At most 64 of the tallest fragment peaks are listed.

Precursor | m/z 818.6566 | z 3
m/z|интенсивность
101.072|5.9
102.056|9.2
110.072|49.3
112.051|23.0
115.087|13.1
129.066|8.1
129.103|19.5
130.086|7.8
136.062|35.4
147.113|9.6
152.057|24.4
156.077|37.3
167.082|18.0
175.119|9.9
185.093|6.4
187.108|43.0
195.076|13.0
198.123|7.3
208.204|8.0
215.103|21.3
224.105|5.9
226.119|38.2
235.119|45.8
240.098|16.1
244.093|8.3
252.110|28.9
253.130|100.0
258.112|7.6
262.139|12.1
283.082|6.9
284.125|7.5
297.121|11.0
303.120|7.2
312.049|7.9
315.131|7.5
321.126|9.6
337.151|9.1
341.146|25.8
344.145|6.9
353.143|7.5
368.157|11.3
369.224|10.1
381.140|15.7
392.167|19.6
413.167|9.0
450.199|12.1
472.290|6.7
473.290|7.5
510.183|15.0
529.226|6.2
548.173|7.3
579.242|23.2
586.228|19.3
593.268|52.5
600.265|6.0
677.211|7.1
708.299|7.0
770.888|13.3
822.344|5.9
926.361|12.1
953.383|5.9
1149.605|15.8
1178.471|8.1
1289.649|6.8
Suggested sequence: DVEQGAPS(ph)PGEEPQMNDPQDPH
Reliability: 99%
Other contenders: none
Mods: phosphorylation on S8; Monoisotopic mass: 2452.9479 Da; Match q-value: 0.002
What each peak is: 101.072 imm. Q, 102.056 imm. E, 110.072 imm. H, 156.077 y1, 187.108 a2, 215.103 b2, 226.119 internal GAP, 235.119 y2-H2O, 240.098 y4-NH3^2+, 253.130 y2, 284.125 internal PGE, 297.121 internal EQG-H2O, 315.131 internal EQG, 341.146 internal DPQ, 344.145 b3, 368.157 y3, 413.167 internal PGEE, 529.226 b5, 548.173 internal PS(ph)PGE, 586.228 internal PQMND, 593.268 y5, 600.265 b6, 708.299 y6, 822.344 y7, 953.383 y8

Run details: The sample comes from Neurospora crassa. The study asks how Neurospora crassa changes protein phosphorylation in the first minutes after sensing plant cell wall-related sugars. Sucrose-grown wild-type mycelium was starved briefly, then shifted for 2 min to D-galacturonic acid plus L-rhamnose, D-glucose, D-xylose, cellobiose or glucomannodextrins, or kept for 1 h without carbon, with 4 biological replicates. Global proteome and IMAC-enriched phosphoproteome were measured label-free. Conditions of this sample: strain: FGSC 2489; genotype: wild type; medium: Vogel's salts, pre-grown on 2% sucrose; treatment: cellobiose; dose: 0.5%; time: 2 minute; extract: IMAC phosphopeptide enrichment. For digestion, trypsin was used. MS used: Q Exactive.